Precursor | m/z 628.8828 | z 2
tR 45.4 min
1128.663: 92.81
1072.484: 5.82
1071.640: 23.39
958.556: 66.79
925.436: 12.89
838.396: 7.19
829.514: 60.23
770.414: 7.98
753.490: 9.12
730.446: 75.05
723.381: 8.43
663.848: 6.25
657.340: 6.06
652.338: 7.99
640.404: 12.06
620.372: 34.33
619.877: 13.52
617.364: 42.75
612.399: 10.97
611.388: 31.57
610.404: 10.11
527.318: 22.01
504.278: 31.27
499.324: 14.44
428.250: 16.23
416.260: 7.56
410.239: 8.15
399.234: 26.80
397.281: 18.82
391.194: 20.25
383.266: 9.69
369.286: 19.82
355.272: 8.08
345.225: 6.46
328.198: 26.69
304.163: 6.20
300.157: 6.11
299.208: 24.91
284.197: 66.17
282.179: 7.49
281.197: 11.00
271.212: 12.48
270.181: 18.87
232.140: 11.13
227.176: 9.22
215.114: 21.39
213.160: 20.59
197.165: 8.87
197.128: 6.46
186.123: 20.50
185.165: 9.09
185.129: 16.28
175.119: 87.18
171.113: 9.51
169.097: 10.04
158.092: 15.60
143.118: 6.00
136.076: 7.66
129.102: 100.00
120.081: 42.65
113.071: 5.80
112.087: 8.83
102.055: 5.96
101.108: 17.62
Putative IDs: {"KGIEVLLLSER": 0.99}
Elemental formula: C56H101N15O17 | Monoisotopic mass: 1255.7500 Da | Bonds covered: 10 of 10 | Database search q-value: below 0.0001 | From protein: Chaperone protein HtpG (htpG, Q7N0P4) | Position in protein: 456-466
Peak annotations: 1128.663 = y10+, 175.119 = y1+, 730.446 = y6+, 958.556 = y8+, 829.514 = y7+, 617.364 = y5+, 620.372 = parent-NH3++, 504.278 = y4+, 299.208 = b3+, 1071.640 = y9+, 527.318 = b5+, 213.160 = internal VL, 186.123 = b2+, 391.194 = y3+, 101.108 = a1+, 428.250 = b4+, 158.092 = y1-NH3+, 499.324 = a5+, 619.877 = parent-H2O++, 271.212 = a3+, 640.404 = b6+, 281.197 = b3-H2O+, 612.399 = a6+, 169.097 = b2-NH3+, 171.113 = internal GI, 227.176 = internal LL, 753.490 = b7+, 185.165 = internal VL-CO, 112.087 = immonium R-NH3, 410.239 = b4-H2O+, 282.179 = b3-NH3+, 304.163 = y2+, 300.157 = internal GIE, 143.118 = internal GI-CO, 102.055 = immonium E

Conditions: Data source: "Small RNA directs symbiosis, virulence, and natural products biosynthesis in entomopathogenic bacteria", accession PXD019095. Biological source: Photorhabdus laumondii. enzyme=trypsin. Instrument used: Q Exactive.